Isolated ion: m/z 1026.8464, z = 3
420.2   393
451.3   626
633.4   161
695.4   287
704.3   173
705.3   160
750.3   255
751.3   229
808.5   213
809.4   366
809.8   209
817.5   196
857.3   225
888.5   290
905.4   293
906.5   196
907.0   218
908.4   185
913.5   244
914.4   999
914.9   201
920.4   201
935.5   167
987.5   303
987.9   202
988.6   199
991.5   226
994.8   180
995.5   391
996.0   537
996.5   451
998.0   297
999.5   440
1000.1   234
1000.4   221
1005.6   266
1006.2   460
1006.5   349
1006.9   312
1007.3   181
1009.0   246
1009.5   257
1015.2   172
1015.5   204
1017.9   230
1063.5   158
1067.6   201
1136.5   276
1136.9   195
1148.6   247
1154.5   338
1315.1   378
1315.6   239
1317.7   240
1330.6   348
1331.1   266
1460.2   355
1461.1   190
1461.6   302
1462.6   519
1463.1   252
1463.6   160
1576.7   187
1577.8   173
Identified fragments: 451.3 y1+ | 695.4 y3+ | 808.5 y4+ | 1067.6 y6+ | 1154.5 y7+ | 1317.7 y8+ | 1461.6 y10+ | 1576.7 y11+ | 857.3 y12++ | 914.4 y13++ | 996.0 y14++ | 1330.6 y21++ | 633.4 b3+ | 704.3 b4+ | 817.5 b5+ | 888.5 b6+ | 987.5 b7+ | 809.4 b12++ | 1006.2 b16++ | 1315.1 b21++ | 905.4 y13-H2O++ | 1063.5 b17-NH3++ or b17-H2O++ | 1136.5 b18++ or y7-H2O+ | 1577.8 y11+ isotope
Candidates, best first:
- (tmtpro)-NN(deam)VAIAVTYNHDGSYSMQIEDK(tmtpro) (70%)
- (tmtpro)-N(deam)NVAIAVTYNHDGSYSMQIEDK(tmtpro) (30%)
Organism: Homo sapiens | Precursor neutral mass: 3077.517 Da

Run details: The biological source of the sample is Homo sapiens. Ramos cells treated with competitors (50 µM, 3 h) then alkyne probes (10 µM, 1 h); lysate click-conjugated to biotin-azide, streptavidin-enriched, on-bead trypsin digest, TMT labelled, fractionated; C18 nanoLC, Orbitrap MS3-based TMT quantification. Recorded for this sample: strain: Ramos; material: cells; extract: streptavidin enrichment of probe-labelled proteins (protein-directed ABPP); method: TMT multiplex, MS3, Orbitrap; multiplexed conditions: DMSO or competitors FWG-1A, FWG-1B, FWG-2A, FWG-2B (50 µM, 3 h) followed by alkyne probes FWG-3A, FWG-3B, FWG-4A, FWG-4B (10 µM, 1 h); fraction: 07. The proteins underwent trypsin digestion. Peptide fragmentation: CID. Fragment masses are of low resolution, good to about 0.5 m/z.